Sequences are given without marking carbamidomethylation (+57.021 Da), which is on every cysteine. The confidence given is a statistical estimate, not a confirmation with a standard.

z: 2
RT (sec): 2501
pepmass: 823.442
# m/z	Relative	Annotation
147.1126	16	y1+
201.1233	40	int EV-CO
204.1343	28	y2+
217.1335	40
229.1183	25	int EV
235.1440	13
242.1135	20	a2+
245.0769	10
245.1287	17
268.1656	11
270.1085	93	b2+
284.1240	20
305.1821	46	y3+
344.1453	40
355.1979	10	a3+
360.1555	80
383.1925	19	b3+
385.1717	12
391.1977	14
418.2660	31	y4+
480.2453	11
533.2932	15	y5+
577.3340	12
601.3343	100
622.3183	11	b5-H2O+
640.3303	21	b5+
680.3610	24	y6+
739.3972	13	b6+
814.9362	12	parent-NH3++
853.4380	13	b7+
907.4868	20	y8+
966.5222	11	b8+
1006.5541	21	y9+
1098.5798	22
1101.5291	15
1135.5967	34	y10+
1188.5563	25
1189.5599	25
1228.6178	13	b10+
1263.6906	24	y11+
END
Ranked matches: {"[Delta:H(2)C(2)]-ENIKEVNIFDITGK": "85%", "another sequence or form": "15%"}
Calculated monoisotopic mass: 1644.8723 Da; Explained intensity: 54%; Backbone bonds with an ion: 12 of 13; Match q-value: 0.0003; Residues whose order the peaks leave open: E1-N2

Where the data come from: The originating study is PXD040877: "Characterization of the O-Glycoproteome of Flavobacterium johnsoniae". This sample is of Flavobacterium johnsoniae UW101 origin. Conditions of this sample: strain: UW101; extract: SDS-PAGE gel bands, trypsin digest. Digestion was done with trypsin. Instrument: Orbitrap Fusion Lumos.